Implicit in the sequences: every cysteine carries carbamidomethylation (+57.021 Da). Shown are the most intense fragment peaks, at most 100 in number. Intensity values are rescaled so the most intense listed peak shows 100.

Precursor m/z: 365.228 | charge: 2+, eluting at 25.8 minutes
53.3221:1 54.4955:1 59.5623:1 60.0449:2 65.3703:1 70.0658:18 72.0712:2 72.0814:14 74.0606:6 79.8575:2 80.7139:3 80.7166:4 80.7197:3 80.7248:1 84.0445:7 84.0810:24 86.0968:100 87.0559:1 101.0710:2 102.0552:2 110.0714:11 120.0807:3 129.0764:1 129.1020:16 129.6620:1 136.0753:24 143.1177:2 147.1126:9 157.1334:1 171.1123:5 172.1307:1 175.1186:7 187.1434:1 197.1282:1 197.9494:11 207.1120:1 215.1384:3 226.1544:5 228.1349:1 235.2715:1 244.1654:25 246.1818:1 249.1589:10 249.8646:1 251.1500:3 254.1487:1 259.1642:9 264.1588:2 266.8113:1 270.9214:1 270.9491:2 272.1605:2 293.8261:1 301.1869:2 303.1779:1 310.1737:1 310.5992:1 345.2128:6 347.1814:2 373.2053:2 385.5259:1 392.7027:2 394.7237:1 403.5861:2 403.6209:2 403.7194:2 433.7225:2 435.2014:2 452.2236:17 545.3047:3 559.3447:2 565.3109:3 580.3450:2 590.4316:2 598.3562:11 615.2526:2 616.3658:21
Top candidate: LGTITPK, firm
Chemical formula: C33H60N8O10
Monoisotopic mass: 728.4432 Da
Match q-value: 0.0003
Protein match: Ubiquitin carboxyl-terminal hydrolase (G4LXM5)
Location: 254-260
Protein's organism: Schistosoma mansoni
Neutral mass: 728.441 Da
Order taken from the database: none
Annotation: 70.0658 immonium P | 74.0606 immonium T | 84.0810 immonium K-NH3 | 86.0968 immonium L/I | 129.1020 y1-H2O | 143.1177 a2 | 147.1126 y1 | 171.1123 b2 | 187.1434 internal-TI-CO | 197.1282 internal-TI-H2O | 215.1384 internal-TI | 226.1544 y2-H2O | 244.1654 y2 | 254.1487 b3-H2O | 272.1605 b3 | 345.2128 y3 | 373.2053 internal-GTIT | 559.3447 y5 | 598.3562 y6-H2O | 616.3658 y6

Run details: Taxon: Schistosoma mansoni. The proteins were cleaved with trypsin. The spectra were recorded on Q Exactive HF.